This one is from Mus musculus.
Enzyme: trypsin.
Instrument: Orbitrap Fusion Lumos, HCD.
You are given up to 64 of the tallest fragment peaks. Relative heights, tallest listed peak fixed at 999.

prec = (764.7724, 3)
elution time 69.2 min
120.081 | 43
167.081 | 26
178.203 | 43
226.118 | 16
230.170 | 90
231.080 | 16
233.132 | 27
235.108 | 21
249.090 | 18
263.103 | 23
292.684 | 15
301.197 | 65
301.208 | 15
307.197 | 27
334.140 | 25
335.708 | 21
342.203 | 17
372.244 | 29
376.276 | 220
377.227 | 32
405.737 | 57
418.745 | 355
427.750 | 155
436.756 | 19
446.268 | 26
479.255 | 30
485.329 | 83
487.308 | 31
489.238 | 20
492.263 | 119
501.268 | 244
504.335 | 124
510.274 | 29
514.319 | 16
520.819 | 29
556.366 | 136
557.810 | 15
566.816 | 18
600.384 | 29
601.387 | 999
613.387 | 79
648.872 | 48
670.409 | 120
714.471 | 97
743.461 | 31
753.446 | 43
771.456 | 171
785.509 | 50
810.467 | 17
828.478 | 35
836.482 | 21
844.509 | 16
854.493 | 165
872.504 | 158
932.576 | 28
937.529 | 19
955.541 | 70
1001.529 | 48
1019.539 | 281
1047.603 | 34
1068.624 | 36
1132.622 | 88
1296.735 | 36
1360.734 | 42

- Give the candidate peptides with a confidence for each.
  [TMT6plex]-AALAGGTTM[Oxidation]IIDFAIPQK[TMT6plex]
Confidence: confident, 99%

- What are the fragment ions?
  120.081 is imm. F | 226.118 is internal-PQ | 230.170 is intact tag | 231.080 is internal-TM[Oxidation]-H2O | 235.108 is internal-DF-CO | 249.090 is internal-TM[Oxidation] | 263.103 is internal-DF | 292.684 is y3-NH3 2+ | 301.197 is y3 2+ | 301.208 is b1 | 334.140 is internal-DFA | 342.203 is internal-IID | 372.244 is b2 | 376.276 is y1 | 485.329 is b3 | 487.308 is y2-NH3 | 489.238 is internal-M[Oxidation]IID | 504.335 is y2 | 556.366 is b4 | 601.387 is y3 | 613.387 is b5 | 670.409 is b6 | 714.471 is y4 | 743.461 is a7 | 753.446 is b7-H2O | 771.456 is b7 | 785.509 is y5 | 844.509 is a8 | 854.493 is b8-H2O | 872.504 is b8 | 932.576 is y6 | 955.541 is b9-CH4SO | 1001.529 is b9-H2O | 1019.539 is b9 | 1047.603 is y7 | 1068.624 is b10-CH4SO | 1132.622 is b10 | 1296.735 is b12-CH4SO | 1360.734 is b12

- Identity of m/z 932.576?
  That peak, m/z 932.576, is y6: the last 6 residues (FAIPQK), charge 1+.